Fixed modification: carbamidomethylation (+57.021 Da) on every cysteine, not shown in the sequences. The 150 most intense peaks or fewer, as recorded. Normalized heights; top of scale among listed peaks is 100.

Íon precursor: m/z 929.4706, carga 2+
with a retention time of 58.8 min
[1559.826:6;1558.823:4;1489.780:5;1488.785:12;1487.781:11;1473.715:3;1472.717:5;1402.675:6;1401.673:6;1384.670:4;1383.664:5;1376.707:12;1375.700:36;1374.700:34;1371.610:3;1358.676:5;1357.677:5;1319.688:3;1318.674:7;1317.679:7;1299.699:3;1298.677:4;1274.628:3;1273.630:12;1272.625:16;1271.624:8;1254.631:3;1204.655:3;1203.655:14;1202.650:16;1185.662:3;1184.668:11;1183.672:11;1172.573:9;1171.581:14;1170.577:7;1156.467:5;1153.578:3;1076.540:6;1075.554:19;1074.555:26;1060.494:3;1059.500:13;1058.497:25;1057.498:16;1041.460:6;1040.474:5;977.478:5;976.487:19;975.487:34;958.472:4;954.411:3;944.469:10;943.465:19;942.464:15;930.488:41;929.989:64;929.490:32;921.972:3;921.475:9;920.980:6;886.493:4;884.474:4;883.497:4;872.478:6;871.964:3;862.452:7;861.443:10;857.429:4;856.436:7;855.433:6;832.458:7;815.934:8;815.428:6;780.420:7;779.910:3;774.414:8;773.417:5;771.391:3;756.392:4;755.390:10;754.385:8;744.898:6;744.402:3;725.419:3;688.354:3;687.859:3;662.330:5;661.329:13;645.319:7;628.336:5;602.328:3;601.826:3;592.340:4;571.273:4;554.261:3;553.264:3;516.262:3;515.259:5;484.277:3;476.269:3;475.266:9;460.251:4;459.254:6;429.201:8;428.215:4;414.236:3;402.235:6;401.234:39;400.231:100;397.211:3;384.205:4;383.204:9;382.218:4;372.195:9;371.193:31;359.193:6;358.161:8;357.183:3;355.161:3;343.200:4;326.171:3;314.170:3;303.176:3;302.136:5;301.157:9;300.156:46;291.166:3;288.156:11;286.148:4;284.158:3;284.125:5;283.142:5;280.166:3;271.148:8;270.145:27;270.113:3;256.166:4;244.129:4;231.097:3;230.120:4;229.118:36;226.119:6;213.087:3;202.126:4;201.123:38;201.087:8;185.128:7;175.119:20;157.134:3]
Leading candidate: DIEAMDPSILKGEPASGK
Conf.: 0.90
Mods: none | Intensity explained: 12% | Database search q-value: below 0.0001 | Species: Mus musculus | Precursor neutral mass: 1856.927 Da | Order taken from the database: P7-I9, G12-E13, P14-A15, S16-K18
Identified fragments: 291.166 = y3, 459.254 = y5, 645.319 = y7, 773.417 = y8, 886.493 = y9, 1183.672 = y12, 592.340 = y12++, 1298.677 = y13, 815.428 = y16++, 871.964 = y17++, 229.118 = b2, 358.161 = b3, 429.201 = b4, 571.273 = y6-NH3, 954.411 = b9-H2O, 201.123 = a2, 202.126 = a2 iso1, 230.120 = b2 iso1, 815.934 = y16++ iso1, 1184.668 = y12 iso1, 1185.662 = y12 iso2
Probably mixed in: DLAALGDKVNSLGETAQR (2+), giving 175.119 = y1, 300.156 = b3, 303.176 = y2, 371.193 = b4, 475.266 = y4, 484.277 = b5, 661.329 = y6, 774.414 = y7, 861.443 = y8, 975.487 = y9, 1074.555 = y10, 1202.650 = y11, 1317.679 = y12, 1374.700 = y13, 1487.781 = y14, 1558.823 = y15

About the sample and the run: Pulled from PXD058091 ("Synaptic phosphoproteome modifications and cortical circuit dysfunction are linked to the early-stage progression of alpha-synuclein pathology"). The analysed material came from Mus musculus. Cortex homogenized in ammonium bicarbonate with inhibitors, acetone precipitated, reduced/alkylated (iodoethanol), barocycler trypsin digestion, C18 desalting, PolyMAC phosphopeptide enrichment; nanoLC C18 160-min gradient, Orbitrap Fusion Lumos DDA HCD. Conditions of this sample: strain: C57; material: sensorimotor cortex homogenate; treatment: monomeric alpha-synuclein (control); time: 3 months post-injection; extract: phosphopeptide enrichment (PolyMAC). The digesting enzyme was trypsin. Fragment spectra were generated by HCD and measured on Orbitrap Fusion Lumos.